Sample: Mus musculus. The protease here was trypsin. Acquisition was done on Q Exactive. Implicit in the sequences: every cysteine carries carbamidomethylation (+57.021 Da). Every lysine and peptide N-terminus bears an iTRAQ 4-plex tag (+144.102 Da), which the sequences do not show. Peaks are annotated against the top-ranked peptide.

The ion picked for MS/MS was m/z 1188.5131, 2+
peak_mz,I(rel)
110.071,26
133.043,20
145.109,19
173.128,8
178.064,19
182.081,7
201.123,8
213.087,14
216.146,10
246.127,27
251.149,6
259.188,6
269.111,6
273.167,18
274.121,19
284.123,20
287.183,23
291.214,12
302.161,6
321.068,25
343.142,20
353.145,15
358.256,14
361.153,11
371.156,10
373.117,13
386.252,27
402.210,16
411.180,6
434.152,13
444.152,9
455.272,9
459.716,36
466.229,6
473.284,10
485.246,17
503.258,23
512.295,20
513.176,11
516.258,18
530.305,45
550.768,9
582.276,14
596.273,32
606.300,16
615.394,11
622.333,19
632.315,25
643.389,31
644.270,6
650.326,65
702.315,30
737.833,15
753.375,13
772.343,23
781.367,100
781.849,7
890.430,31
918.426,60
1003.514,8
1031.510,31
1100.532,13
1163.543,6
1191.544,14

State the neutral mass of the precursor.
With 1.00728 as the proton mass, (m/z − 1.00728) × 2 = 2375.012 Da.

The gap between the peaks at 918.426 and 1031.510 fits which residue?
Between the peaks lies a gap of 113.084, matching leucine or isoleucine (L/I), for which the residue mass is 113.084.

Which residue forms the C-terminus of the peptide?
Tyrosine (Y).

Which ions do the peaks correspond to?
y1	182.08
y2	269.11
b1	273.17
b2	402.21
b3	503.26
b4	650.33
b5	781.37
b6	918.43
b7	1031.51
b8	1191.54
b10++	702.32
b11++	737.83
b3-H2O	485.25
b4-H2O	632.32
b12-H2O++	772.34
a4	622.33
a5	753.38
a6	890.43
a7	1003.51
a8	1163.54
internal PDA	284.12
internal SLC-H2O	343.14
internal SLC	361.15
internal PDAS	371.16
internal CPD	373.12
internal HLC	411.18
internal LCC	434.15
internal CPDA	444.15
internal PDASLC	644.27
imm H	110.07
imm C(cam)	133.04
cleaved tag	145.11

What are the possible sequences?
QETFMHLCPDASLCCLSY
How sure: almost certain

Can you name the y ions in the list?
y1 and y2.